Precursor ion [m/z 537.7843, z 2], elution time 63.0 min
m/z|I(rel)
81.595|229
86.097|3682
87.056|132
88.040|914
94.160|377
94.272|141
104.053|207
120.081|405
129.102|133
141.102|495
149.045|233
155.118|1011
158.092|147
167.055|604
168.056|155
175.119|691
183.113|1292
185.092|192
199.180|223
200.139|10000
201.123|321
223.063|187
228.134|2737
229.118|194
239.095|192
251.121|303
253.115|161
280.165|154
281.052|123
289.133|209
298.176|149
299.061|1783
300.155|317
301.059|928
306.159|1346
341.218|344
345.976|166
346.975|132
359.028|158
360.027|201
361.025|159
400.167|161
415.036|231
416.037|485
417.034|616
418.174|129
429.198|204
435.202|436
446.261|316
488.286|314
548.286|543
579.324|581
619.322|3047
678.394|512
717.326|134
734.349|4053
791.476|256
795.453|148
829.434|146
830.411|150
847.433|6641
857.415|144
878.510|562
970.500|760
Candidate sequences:
1. NIIDALEMR - 0.99
Modified residues: none | Molecular formula: C45H79N13O15S | Theoretical neutral mass: 1073.5539 Da | Explained intensity: 70% | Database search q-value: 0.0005 | From protein: Apolipoprotein B-100 (APOB, P04114) | Organism: Homo sapiens
Fragment matches:
86.097: immonium L/I
87.056: a1
88.040: immonium D
104.053: immonium M
158.092: y1-NH3
175.119: y1
200.139: a2
201.123: internal ID-CO
228.134: b2
229.118: internal ID
289.133: y2-NH3
300.155: internal IDA
306.159: y2
341.218: b3
418.174: y3-NH3
429.198: internal DALE
435.202: y3
548.286: y4
619.322: y5
717.326: y6-NH3
734.349: y6
830.411: y7-NH3
847.433: y7

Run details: Sample: Homo sapiens. Punch biopsies homogenised in liquid nitrogen, SDC lysis with TCEP/chloroacetamide, trypsin digestion, SDB-RPS StageTip cleanup; nano-LC on C18 column (55 min gradient), Q Exactive Plus DDA with HCD, label-free MaxQuant quantification. The proteins underwent trypsin digestion. The data were collected using HCD fragmentation.